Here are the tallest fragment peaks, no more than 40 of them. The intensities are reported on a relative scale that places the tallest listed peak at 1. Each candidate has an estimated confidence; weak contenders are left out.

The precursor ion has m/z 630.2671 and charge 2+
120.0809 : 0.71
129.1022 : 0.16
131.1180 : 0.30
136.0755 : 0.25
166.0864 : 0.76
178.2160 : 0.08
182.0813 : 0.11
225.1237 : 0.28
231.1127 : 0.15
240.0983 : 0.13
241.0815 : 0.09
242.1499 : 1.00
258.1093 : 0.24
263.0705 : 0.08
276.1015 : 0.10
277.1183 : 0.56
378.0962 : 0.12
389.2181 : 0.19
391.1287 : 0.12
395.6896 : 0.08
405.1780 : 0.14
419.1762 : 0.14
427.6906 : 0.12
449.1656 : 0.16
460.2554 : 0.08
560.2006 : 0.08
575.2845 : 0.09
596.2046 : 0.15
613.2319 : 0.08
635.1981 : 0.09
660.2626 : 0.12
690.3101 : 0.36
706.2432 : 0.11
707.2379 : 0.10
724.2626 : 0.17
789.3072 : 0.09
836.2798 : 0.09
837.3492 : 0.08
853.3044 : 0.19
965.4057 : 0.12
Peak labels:
166.0864  y1 +F
242.1499  b2 +IQ
389.2181  b3 +F
460.2554  b4 +A
575.2845  b5 +D
690.3101  b6 +D
837.3492  b7 +M(+15.99)
965.4057  b8 +Q
277.1183  y2-H2O
405.1780  y3-H2O
853.3044  y7-H2O
225.1237  b2-NH3
240.0983  internal QE-H2O
258.1093  internal QE
263.0705  internal DM(+15.99)
276.1015  internal M(+15.99)Q
378.0962  internal DDM(+15.99)
391.1287  internal DM(+15.99)Q
449.1656  internal FADD
120.0809  F immonium
Candidate sequences: {"IQFADDM(+15.99)QEF": "firm, 99%"}
Mods: oxidation on M7
Bonds covered: 8 of 9
Protein match: S-adenosylhomocysteine hydrolase-like protein 1 (AHCYL1, O43865)
Observed mass: 1258.520 Da
Order taken from the database: I1-Q2

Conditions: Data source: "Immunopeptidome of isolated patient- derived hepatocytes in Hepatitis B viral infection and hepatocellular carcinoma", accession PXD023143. The sample analysed here came from Homo sapiens. The sample: extract: HLA-I bound peptides (immunoprecipitation). The analysis was done without digesting the sample with a protease. Mass spectrometer Orbitrap Fusion Lumos, fragmentation HCD.